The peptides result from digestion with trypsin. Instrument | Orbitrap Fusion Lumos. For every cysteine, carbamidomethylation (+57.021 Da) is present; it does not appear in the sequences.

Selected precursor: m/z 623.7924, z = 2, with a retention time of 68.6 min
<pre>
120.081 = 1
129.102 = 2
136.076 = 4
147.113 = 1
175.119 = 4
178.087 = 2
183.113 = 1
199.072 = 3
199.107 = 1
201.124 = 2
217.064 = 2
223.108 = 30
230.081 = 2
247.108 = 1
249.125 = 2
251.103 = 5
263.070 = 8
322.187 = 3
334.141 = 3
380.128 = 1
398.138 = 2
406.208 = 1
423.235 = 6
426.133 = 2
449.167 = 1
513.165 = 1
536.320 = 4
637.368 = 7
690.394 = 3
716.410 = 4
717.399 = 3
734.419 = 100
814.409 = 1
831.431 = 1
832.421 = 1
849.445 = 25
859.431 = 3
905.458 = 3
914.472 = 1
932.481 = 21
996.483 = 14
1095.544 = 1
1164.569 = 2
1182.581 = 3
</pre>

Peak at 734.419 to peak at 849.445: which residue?
The difference is 115.026, which corresponds to aspartate (D), residue mass 115.027.

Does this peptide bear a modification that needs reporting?
Yes, the peptide bears oxidation on M3.

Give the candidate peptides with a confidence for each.
SYM[+15.9949]DPTLTFR (near certain)

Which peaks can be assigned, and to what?
y6 (734.419) | a2 (223.108) | y7 (849.445) | y8-CH4SO (932.481) | y8 (996.483) | internal M[+15.9949]D (263.070) | y5 (637.368) | y3 (423.235) | b2 (251.103) | imm Y (136.076) | y4 (536.320) | y6-H2O (716.410) | y1 (175.119) | y6-NH3 (717.399) | y2 (322.187) | b3-CH4SO (334.141) | b3 (398.138) | internal YM[+15.9949]D (426.133) | internal TF (249.125) | y3-NH3 (406.208) | b4-CH4SO (449.167) | y7-H2O (831.431) | y9-CH4SO (1095.544) | internal PT (199.107) | y7-NH3 (832.421) | b4 (513.165) | b3-H2O (380.128) | imm F (120.081)

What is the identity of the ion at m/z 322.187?
The ion y2 gives the peak at m/z 322.187; it corresponds to the last 2 residues (FR), charge 1+.

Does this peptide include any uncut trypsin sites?
None present.

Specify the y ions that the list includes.
y1, y2, y3, y4, y5, y6, y7 and y8.

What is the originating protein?
Succinate dehydrogenase [ubiquinone] iron-sulfur subunit, mitochondrial (g.18383, A0A1B6GN00, Cuerna arida), residues 45 to 54; it is shared, with other genes numbering 1.